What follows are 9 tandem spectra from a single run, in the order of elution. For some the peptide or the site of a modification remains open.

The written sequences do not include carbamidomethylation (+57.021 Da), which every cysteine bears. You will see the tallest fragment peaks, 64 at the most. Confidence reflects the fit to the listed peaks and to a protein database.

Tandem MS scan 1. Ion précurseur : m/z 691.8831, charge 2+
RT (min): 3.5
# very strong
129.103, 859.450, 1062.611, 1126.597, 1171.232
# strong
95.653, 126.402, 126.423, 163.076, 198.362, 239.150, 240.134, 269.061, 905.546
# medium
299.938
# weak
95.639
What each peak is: no assignments
Peptide call: no peptide assigned
Neutral mass: 1381.752 Da

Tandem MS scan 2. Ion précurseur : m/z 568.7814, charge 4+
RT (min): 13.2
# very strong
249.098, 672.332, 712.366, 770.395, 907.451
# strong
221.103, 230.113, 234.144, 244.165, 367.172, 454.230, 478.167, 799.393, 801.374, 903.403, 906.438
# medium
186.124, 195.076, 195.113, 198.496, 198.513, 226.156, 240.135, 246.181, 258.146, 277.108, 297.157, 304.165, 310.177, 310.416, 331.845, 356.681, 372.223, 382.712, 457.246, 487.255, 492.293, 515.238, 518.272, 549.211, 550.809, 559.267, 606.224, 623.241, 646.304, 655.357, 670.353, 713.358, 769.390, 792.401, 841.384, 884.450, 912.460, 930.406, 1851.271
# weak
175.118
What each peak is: no assignments
Peptide call: unknown
Neutral mass: 2271.096 Da

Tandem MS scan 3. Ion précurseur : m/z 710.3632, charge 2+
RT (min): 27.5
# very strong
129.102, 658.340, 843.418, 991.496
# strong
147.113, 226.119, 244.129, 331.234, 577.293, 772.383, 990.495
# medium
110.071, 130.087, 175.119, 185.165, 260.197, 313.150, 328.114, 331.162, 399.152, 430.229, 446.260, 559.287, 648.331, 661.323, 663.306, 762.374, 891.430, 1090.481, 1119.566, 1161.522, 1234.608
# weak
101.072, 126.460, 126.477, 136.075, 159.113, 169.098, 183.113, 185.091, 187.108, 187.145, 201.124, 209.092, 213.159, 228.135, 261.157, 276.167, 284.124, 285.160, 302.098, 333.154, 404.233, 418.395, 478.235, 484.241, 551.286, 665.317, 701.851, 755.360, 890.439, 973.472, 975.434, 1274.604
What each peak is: no assignments
Peptide call: unidentified
Neutral mass: 1418.712 Da

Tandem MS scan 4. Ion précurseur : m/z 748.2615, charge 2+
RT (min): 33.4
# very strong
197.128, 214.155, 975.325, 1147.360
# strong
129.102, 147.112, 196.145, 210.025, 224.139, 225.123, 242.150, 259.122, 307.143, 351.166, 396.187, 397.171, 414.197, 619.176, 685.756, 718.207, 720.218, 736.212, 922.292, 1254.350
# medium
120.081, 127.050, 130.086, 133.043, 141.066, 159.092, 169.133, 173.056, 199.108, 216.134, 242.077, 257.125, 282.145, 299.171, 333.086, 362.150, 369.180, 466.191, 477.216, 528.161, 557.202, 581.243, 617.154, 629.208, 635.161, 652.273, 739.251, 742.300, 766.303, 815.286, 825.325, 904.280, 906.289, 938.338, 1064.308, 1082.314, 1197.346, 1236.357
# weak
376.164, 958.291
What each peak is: no assignments
Peptide call: none found
Neutral mass: 1494.508 Da

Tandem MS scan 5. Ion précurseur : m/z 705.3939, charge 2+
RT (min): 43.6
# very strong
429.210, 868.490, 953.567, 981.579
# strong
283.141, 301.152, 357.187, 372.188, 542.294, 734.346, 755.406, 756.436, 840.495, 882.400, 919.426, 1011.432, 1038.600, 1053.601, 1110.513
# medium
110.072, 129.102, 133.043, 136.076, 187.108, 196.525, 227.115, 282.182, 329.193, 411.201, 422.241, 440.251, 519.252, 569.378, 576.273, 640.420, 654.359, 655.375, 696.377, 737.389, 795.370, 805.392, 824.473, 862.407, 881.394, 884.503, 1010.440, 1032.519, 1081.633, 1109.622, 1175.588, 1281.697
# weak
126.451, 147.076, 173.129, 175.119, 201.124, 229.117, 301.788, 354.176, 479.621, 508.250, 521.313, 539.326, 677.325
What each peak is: no assignments
Peptide call: unidentified
Neutral mass: 1408.773 Da

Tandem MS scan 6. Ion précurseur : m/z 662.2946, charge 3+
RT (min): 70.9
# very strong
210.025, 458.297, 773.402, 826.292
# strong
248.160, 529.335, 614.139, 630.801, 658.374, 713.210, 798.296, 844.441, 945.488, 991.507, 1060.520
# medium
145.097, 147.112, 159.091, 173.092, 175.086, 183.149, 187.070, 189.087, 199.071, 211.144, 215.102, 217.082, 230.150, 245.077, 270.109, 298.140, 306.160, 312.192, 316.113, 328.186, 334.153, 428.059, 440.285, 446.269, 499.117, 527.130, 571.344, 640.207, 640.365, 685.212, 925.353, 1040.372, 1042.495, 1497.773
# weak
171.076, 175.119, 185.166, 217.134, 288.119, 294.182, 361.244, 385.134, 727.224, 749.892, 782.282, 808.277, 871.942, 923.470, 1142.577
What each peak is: no assignments
Peptide call: unidentified
Neutral mass: 1983.862 Da

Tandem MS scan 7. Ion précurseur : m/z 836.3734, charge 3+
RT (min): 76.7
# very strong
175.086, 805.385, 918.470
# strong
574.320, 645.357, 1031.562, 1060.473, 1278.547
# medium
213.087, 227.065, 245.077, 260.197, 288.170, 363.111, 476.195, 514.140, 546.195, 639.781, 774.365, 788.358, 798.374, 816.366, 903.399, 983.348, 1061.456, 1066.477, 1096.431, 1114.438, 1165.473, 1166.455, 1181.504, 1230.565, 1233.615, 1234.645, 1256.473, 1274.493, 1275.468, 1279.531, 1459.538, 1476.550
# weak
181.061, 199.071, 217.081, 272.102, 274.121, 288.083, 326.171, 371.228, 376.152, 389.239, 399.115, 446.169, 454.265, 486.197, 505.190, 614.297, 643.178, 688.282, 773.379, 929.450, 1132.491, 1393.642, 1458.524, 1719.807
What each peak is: no assignments
Peptide call: no peptide assigned
Neutral mass: 2506.098 Da
Some peaks fit a peptide that may have been co-isolated: GDDWKPVFDVAPDYESYEFTK [z=3] - 288.083 -> b3; 774.365 -> y6; 798.374 -> b7; 1060.473 -> b9; 1066.477 -> y8; 1181.504 -> y9; 1278.547 -> y10

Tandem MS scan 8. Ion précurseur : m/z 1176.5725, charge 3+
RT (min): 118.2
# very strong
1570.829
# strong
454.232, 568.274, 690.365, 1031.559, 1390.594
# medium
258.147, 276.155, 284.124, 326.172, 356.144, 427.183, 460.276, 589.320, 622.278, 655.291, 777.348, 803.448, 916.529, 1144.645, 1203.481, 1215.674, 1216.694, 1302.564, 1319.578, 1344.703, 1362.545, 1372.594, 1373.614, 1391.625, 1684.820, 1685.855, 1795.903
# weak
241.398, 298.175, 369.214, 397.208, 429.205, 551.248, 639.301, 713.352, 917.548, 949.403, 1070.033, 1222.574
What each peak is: no assignments
Peptide call: none found
Neutral mass: 3526.696 Da

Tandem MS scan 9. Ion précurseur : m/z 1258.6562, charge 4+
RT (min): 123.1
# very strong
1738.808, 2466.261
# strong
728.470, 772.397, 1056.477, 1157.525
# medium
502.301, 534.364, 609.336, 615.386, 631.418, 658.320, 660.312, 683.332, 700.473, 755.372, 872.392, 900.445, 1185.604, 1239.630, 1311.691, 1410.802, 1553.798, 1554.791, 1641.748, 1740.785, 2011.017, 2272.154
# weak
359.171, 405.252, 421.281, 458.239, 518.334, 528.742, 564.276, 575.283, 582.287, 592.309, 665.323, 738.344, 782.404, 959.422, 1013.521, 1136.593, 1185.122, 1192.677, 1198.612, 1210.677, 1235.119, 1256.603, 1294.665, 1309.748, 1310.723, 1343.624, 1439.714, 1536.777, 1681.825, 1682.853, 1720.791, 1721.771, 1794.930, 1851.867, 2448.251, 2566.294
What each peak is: no assignments
Peptide call: unknown
Neutral mass: 5030.596 Da

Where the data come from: Organism of origin: Sordaria macrospora. Recorded for this sample: strain: R19027 (wild type); genotype: wild type; genome: PRJNA391581; material: mycelium; time: 7 days; medium: BMM liquid medium; method: trypsin digestion, pH 8. The protein sample was treated with trypsin for digestion.